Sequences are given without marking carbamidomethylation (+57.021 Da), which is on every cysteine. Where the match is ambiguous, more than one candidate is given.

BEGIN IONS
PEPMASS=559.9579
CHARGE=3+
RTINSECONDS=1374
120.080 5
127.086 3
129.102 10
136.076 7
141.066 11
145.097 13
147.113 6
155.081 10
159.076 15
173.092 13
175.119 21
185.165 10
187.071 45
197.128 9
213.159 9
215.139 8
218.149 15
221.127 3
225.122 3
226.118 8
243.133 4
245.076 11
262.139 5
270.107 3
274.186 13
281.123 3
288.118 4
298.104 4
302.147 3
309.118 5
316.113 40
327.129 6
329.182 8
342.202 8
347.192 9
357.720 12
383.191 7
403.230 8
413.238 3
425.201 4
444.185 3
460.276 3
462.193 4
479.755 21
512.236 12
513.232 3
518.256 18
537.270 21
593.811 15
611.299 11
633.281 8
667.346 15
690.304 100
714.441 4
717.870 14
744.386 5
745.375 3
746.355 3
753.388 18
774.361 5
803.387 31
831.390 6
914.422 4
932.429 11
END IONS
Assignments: y1 +R at 175.119, y6 at 714.441, y6++ at 357.720, y8++ +ED at 479.755, y9++ +N(deam) at 537.270, y10++ +L at 593.811, y11++ +F at 667.346, y12++ +T at 717.870, y13++ +A at 753.388, b2 +AT at 173.092, y13-H2O++ at 744.386, b2-H2O at 155.081, b3-H2O at 226.118, b8-H2O at 831.390, a2 at 145.097, imm(F) at 120.080
Candidate: ATATFLN(deam)EDKSPARR
How sure: very strong
Not ruled out: -
Elemental formula: C71H116N22O25 | Theoretical neutral mass: 1676.8482 Da | Matched intensity: 28% | Bonds covered: 8 of 14 | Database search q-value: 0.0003 | Protein: Isocitrate dehydrogenase [NADP] (icd, Q0RKL6) | Order taken from the database: A1-T2, E8-D9, K10-R14

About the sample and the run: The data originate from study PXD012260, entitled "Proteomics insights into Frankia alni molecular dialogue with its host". Source species: Frankia alni ACN14a. Recorded for this sample: strain: ACN14a. Digestion was done with trypsin. Source instrument: Q Exactive.